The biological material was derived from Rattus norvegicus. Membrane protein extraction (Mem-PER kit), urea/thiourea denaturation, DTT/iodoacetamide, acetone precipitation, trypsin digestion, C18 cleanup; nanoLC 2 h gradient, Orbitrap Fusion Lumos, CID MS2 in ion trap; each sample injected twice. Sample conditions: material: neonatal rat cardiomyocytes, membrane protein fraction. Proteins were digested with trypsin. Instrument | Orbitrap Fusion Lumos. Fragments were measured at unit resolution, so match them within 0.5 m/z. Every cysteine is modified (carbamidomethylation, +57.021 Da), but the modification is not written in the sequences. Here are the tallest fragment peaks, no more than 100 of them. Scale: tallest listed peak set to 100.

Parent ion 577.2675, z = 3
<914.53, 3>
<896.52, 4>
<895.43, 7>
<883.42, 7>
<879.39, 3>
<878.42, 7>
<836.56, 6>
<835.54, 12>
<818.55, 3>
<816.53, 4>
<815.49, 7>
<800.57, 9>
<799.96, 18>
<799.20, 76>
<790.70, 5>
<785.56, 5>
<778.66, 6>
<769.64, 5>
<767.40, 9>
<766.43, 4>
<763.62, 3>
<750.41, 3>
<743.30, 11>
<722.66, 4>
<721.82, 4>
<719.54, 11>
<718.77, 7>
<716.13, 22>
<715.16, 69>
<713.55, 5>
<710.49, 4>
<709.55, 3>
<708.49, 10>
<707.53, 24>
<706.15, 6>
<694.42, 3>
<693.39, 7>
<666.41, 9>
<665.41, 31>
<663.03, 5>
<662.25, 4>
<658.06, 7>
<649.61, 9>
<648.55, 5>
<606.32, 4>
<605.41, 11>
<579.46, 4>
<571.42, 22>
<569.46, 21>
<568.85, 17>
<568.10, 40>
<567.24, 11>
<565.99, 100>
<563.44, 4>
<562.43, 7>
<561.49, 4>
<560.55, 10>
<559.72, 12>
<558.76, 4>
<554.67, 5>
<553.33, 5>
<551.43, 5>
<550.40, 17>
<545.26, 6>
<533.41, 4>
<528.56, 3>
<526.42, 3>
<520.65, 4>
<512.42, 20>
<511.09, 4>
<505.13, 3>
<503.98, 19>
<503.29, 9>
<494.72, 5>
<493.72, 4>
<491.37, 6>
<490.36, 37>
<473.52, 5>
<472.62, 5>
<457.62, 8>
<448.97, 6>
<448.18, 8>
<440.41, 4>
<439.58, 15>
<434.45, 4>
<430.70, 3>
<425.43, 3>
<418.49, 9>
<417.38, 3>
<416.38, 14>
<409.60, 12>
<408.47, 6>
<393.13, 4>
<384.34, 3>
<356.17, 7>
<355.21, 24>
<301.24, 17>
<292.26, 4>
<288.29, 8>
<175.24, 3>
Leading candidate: QADHEEGQQQYQLR (99%)
Chemical formula: C71H108N24O27 | Theoretical neutral mass: 1728.7816 Da | Error: -0.5 ppm | Intensity explained: 15% | Backbone bonds with an ion: 8 of 13 | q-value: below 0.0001 | Measured neutral mass: 1728.781 Da | Order not shown by the fragments: Q1-E6
Assigned peaks:
175.24 y1
288.29 y2
416.38 y3
417.38 y3 M+1
418.49 y6++
503.29 b9-H2O++
512.42 b9++
571.42 prec-H2O+++
579.46 y4
707.53 y5
710.49 b6
767.40 b7
835.54 y6
836.56 y6 M+1
895.43 b8
896.52 b8 M+1